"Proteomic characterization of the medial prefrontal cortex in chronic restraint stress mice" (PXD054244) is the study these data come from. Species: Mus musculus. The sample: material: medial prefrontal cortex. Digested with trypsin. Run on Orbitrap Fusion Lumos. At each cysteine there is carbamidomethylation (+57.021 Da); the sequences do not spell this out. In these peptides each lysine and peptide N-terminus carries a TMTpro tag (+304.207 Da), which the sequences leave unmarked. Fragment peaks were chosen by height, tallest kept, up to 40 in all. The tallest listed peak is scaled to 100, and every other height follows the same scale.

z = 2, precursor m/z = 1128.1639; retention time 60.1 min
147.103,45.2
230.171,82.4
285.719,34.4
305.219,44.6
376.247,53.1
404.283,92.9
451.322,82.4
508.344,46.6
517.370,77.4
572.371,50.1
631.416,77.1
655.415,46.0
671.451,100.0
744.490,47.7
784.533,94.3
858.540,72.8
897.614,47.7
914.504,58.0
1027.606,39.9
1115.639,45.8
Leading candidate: VLNLNAGEILQMFGK, probability 0.99
Mods: only the fixed ones
Chemical formula: C90[13C]14H173N21[15N]4O27S
Error: +5.7 ppm
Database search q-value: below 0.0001
From protein: Guanylate cyclase soluble subunit beta-1 (Gucy1b1, O54865)
Residues: 58-72
Taxon: Mus musculus
Measured neutral mass: 2254.313 Da
Assignments:
404.283 b1
451.322 y1
508.344 y2
517.370 b2
631.416 b3
655.415 y3
744.490 b4
858.540 b5
914.504 y5
1027.606 y6
1115.639 b8